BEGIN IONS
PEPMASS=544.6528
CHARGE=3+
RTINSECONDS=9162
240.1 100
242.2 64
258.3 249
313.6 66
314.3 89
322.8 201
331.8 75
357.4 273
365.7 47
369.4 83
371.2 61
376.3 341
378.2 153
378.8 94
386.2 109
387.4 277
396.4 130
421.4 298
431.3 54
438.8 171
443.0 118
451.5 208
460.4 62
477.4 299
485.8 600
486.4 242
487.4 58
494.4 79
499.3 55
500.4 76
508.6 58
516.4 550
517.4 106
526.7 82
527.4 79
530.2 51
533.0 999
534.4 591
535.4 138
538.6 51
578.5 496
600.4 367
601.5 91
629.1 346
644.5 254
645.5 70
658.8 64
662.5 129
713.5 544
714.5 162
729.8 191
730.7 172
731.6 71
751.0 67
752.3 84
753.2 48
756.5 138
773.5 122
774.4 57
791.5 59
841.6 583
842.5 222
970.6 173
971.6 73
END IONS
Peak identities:
376.3: y1
477.4: y2
534.4: y3
662.5: y4
331.8: y4 2+
791.5: y5
396.4: y5 2+
487.4: b2
600.4: b3
713.5: b4
841.6: b5
421.4: b5 2+
970.6: b6
485.8: b6 2+
578.5: b8 2+
629.1: b9 2+
644.5: y4-H2O
773.5: y5-H2O
387.4: y5-H2O 2+
516.4: y3-H2O or y7 2+
535.4: y3 iso1
601.5: b3 iso1
714.5: b4 iso1
774.4: y5-H2O iso1
842.5: b5 iso1
971.6: b6 iso1
Assignment: (tmt)-WALLQEQGTK(tmt)
How sure: 99%
Competing matches: nothing close
PTMs: a TMT 6/10/11-plex tag on the N-terminus and a TMT 6/10/11-plex tag on K10; Formula: C69[13C]8H124N16[15N]2O20; Intensity explained: 59%; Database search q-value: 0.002

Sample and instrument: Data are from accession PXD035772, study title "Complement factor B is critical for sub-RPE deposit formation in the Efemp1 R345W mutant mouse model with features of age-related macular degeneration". Organism of origin: Mus musculus. Enzymatic digestion was performed using trypsin. Spectra were recorded on Orbitrap Fusion Lumos using CID fragmentation. Fragment tolerance: 0.5 m/z.